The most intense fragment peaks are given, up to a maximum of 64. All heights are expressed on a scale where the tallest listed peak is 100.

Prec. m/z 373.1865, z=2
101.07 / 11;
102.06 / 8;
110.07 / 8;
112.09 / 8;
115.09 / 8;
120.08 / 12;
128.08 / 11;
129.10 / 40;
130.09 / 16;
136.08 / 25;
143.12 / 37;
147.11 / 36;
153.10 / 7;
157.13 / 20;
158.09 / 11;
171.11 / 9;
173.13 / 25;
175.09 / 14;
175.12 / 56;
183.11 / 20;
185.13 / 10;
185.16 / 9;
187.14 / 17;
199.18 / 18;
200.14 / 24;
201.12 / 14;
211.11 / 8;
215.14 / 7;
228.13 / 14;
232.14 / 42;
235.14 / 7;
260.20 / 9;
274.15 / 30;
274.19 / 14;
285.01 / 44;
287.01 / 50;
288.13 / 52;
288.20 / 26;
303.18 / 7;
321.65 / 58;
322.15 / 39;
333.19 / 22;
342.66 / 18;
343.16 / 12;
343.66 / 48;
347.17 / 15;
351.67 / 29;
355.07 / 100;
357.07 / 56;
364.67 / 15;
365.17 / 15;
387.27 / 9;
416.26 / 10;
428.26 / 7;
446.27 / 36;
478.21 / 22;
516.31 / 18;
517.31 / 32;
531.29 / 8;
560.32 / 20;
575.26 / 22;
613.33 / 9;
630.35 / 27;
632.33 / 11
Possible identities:
* GLPMDGR (prob. 95%)
PTMs: none | Calculated monoisotopic mass: 744.3589 Da | Protein's organism: Homo sapiens
Assignments: immonium R-NH3 (112.09), a2 (143.12), b2-H2O (153.10), y1-NH3 (158.09), b2 (171.11), y1 (175.12), y2 (232.14), y5^2 (288.13), y3 (347.17), p-NH3^2 (364.67), y4 (478.21), y5 (575.26)

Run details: Species: Homo sapiens. Peptides were produced with trypsin as the protease. MS instrument: Q Exactive | fragmentation: HCD.